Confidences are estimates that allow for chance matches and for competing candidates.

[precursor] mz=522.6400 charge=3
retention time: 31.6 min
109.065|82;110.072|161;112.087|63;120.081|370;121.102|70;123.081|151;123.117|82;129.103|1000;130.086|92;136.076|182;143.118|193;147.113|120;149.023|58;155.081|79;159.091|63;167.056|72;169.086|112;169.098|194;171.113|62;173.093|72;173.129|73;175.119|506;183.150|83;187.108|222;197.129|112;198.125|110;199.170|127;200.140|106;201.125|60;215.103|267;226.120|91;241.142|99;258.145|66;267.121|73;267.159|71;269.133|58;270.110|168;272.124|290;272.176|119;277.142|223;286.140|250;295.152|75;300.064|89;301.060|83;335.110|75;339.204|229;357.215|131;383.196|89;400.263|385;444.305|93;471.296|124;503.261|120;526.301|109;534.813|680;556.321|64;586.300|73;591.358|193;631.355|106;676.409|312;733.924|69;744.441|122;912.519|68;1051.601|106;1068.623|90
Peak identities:
175.119  y1
444.305  y3
400.263  y6^2
1068.623  y9
534.813  y9^2
591.358  y10^2
676.409  y12^2
733.924  y13^2
215.103  b2
272.124  b3
556.321  y4-17
1051.601  y9-17
526.301  y9-17^2
187.108  a2
270.110  PGD internal
286.140  DGL internal
383.196  LPGD internal
112.087  imm R-17
Peptide candidates: {"VDGLLPGDLLELRR": "secure"}
Molecular formula: C69H120N20O21
Precursor mass error: +2.9 ppm
Matched intensity: 40%
Source protein: OmpA-like domain-containing protein (NITMOv2_0169, A0A0K2G6X2)
Location: 197-210
Precursor neutral mass: 1564.898 Da

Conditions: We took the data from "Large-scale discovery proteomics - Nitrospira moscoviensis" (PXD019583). Material from Nitrospira moscoviensis was analysed. Digestion protease: trypsin. The measurements were made on Q Exactive.